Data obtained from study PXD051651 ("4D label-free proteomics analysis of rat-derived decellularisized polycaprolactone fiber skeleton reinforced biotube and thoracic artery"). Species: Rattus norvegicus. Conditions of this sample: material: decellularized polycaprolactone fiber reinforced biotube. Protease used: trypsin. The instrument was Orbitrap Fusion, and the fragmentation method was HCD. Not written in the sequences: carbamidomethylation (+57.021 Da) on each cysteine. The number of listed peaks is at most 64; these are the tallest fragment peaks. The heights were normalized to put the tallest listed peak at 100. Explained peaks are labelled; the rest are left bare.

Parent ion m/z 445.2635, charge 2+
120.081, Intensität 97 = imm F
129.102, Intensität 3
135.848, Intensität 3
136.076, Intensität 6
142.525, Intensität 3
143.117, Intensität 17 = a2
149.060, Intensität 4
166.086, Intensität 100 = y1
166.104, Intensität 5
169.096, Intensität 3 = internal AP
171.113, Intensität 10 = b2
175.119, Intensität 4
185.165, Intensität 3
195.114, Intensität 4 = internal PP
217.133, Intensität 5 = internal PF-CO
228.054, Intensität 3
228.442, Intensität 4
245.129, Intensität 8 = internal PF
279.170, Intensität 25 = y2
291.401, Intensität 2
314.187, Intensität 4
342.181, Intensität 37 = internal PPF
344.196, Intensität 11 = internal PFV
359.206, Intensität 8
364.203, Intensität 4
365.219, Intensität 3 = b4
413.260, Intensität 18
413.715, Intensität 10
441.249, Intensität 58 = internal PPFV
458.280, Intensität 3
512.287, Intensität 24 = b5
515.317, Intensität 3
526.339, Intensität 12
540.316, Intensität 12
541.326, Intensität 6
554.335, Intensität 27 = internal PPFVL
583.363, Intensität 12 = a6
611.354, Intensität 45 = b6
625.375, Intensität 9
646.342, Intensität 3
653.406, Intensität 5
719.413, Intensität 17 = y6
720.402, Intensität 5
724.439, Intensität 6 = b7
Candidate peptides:
- VAPPFVLF | confident
Formula: C47H68N8O9 | Explained intensity: 78% | Backbone bonds with an ion: 5 of 7 | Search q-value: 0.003 | Species: Rattus norvegicus | Specificity: one end was not made by the enzyme | Order not shown by the fragments: V1-A2